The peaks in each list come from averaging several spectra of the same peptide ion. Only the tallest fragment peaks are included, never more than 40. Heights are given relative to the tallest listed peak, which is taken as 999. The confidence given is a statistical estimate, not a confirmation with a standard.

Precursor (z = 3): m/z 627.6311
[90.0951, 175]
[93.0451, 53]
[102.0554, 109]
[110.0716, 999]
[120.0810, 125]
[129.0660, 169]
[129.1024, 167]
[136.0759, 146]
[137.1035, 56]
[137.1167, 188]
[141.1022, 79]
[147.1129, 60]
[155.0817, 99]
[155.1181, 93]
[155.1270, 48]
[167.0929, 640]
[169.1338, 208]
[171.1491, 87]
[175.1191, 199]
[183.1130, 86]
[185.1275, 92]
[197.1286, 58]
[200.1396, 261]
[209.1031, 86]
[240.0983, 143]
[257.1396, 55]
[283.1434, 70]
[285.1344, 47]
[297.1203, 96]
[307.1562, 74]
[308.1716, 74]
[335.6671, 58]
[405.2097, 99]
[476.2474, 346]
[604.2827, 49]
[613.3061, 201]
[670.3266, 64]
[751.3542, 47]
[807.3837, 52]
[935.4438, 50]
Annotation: y1 175.1191 | y3 405.2097 | y4 476.2474 | y5 613.3061 | y5^2 307.1562 | y7 807.3837 | b2-H2O 240.0983 | b3-H2O 297.1203 | b5-H2O 604.2827 | b6-H2O 751.3542 | a1 102.0554 | int. AG 129.0660 | int. HA 209.1031 | int. LH[Carbamidomethyl] 308.1716 | immonium H 110.0716 | immonium F 120.0810 | immonium Y 136.0759
Plausible peptides:
#1 EQGLH[Carbamidomethyl]FYAAGHHATER, weak, 50%
#2 EQGLHFYAAGH[Carbamidomethyl]HATER, very weak, 20%
#3 EQGLHFYAAGHH[Carbamidomethyl]ATER, very weak, 10%
Protein's organism: Escherichia coli

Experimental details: This sample is of Escherichia coli origin. Fragmentation type: HCD.